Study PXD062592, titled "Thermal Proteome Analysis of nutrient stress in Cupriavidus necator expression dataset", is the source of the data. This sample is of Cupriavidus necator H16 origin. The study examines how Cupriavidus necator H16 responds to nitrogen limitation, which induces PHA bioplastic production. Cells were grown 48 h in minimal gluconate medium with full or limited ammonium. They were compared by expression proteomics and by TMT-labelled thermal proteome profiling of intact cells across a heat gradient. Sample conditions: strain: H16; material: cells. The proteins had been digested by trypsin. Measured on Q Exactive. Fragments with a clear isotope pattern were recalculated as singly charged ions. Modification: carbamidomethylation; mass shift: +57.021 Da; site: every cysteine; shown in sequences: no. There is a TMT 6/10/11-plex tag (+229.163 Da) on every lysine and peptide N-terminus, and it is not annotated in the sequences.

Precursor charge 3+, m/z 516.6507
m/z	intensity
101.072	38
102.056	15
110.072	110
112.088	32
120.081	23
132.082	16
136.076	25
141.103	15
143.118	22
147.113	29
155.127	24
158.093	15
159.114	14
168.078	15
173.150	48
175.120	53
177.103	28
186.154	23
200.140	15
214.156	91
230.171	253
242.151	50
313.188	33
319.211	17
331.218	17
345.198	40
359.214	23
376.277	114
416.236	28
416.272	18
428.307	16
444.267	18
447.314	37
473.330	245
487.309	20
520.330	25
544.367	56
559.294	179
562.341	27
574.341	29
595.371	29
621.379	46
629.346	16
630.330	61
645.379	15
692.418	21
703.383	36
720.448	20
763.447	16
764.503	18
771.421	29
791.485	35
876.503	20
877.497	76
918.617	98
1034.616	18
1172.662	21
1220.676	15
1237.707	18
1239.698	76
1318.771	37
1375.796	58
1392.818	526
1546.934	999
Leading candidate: EGVDNAKK
Estimated confidence: 45%
Observed mass: 1546.930 Da
Peak annotations: 230.171 -> intact tag; 376.277 -> y1; 918.617 -> y4; 630.330 -> b4; 595.371 -> y7^2; 416.236 -> b2; 359.214 -> b1; 1172.662 -> b7; 487.309 -> a3; 331.218 -> a1; 102.056 -> imm. E